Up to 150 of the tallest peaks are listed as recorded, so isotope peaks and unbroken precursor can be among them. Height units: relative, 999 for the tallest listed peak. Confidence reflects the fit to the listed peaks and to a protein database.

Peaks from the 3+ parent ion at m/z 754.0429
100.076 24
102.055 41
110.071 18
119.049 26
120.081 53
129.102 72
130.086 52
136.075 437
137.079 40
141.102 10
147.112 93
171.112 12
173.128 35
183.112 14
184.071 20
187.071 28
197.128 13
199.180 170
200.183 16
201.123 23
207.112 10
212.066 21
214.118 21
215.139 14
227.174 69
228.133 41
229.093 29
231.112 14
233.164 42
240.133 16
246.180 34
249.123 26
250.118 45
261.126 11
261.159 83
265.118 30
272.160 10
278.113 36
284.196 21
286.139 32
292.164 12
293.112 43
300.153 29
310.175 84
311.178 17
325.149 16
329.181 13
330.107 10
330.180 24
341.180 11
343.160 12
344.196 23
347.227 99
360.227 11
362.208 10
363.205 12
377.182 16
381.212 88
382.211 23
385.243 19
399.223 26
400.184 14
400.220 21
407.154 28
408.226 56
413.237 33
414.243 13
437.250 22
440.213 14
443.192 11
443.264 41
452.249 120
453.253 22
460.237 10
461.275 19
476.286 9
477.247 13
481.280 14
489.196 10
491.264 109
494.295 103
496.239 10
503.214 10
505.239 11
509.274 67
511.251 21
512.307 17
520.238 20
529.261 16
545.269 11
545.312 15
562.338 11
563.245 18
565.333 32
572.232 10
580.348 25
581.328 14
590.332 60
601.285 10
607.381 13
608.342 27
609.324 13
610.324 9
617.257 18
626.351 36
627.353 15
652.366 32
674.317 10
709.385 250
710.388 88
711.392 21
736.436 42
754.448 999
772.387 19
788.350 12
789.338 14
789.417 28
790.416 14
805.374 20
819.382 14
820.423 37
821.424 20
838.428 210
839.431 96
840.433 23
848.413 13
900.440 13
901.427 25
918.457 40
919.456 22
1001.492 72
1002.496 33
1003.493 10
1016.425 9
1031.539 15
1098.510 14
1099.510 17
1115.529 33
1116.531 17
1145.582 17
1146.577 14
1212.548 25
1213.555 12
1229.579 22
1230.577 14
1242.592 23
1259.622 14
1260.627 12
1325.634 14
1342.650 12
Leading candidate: LLGEVNYELNNYEGSIAAYK
Match confidence: 0.99
Lower-ranked matches: none in contention
Modified residues: none; Monoisotopic mass: 2259.1059 Da; Intensity explained: 60%; Cleavages seen: 18 of 19; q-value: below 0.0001; Precursor neutral mass: 2259.107 Da; Order not fixed by the main ion series: none
Identified fragments: 102.06 = immonium E, 129.10 = y1-H2O+, 130.09 = y1-NH3+, 136.08 = immonium Y, 137.08 = immonium Y isotope, 147.11 = y1+, 171.11 = int(LG), 173.13 = int(SI-CO), 183.11 = int(SI-H2O), 187.07 = int(GE), 199.18 = a2+, 200.18 = a2+ isotope, 201.12 = int(SI), 214.12 = int(VN), 227.17 = b2+, 228.13 = int(LN), 229.09 = int(NN), 250.12 = int(NY-CO), 265.12 = int(YE-CO), 272.16 = int(SIA), 278.11 = int(NY), 284.20 = b3+, 286.14 = int(GEV), 292.16 = y2-H2O+, 293.11 = int(YE), 300.15 = int(LGE), 310.18 = y2+, 311.18 = y2+ isotope, 325.15 = int(EVN-H2O), 329.18 = int(GSIA), 343.16 = int(EVN), 363.21 = y3-H2O+, 377.18 = int(VNY), 381.21 = y3+, 382.21 = y3+ isotope, 385.24 = a4+, 399.22 = int(LGEV), 400.18 = int(GEVN), 407.15 = int(NYE), 413.24 = b4+, 414.24 = b4+ isotope, 452.25 = y4+, 453.25 = y4+ isotope, 494.30 = b5-H2O+, 505.24 = int(LNNY), 512.31 = b5+, 520.24 = int(NYEL), 565.33 = y5+, 608.34 = b6-H2O+, 609.32 = b6-NH3+, 610.32 = b6-NH3+ isotope, 626.35 = b6+, 627.35 = b6+ isotope, 652.37 = y6+, 709.39 = y7+, 710.39 = y7+ isotope, 711.39 = y7+ 2nd isotope, 772.39 = b7-NH3+, 789.42 = b7+, 790.42 = b7+ isotope, 820.42 = y8-H2O+, 821.42 = y8-H2O+ isotope, 838.43 = y8+, 839.43 = y8+ isotope, 840.43 = y8+ 2nd isotope, 900.44 = b8-H2O+, 901.43 = b8-NH3+, 918.46 = b8+, 919.46 = b8+ isotope, 1001.49 = y9+, 1002.50 = y9+ isotope, 1003.49 = y9+ 2nd isotope, 1031.54 = b9+, 1098.51 = y10-NH3+, 1099.51 = y10-NH3+ isotope, 1115.53 = y10+, 1116.53 = y10+ isotope, 1145.58 = b10+, 1146.58 = b10+ isotope, 1212.55 = y11-NH3+, 1213.56 = y11-NH3+ isotope, 1229.58 = y11+, 1230.58 = y11+ isotope, 1242.59 = b11-NH3+, 1259.62 = b11+, 1260.63 = b11+ isotope, 1325.63 = y12-NH3+, 1342.65 = y12+

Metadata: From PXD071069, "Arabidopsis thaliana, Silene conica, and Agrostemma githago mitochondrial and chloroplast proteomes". The study asks how loss of mitochondrial tRNA and ribosomal protein genes has reshaped the mitochondrial translation machinery, by comparing proteomes of purified mitochondria, purified chloroplasts and total leaf tissue across flowering plants with different mitochondrial gene content. Two biological replicates were taken per species and sample type. This subset holds the Arabidopsis thaliana purified chloroplast replicates. Sample conditions: organism: Arabidopsis thaliana; strain: Col-0; material: purified chloroplasts from rosette leaves; time: about 9 weeks after sowing; medium: potting mix, short day (10 h light); extract: PreOmics iST lysis, S-trap tryptic digest. The peptides result from digestion with trypsin. Which instrument and fragmentation? Q Exactive HF and HCD.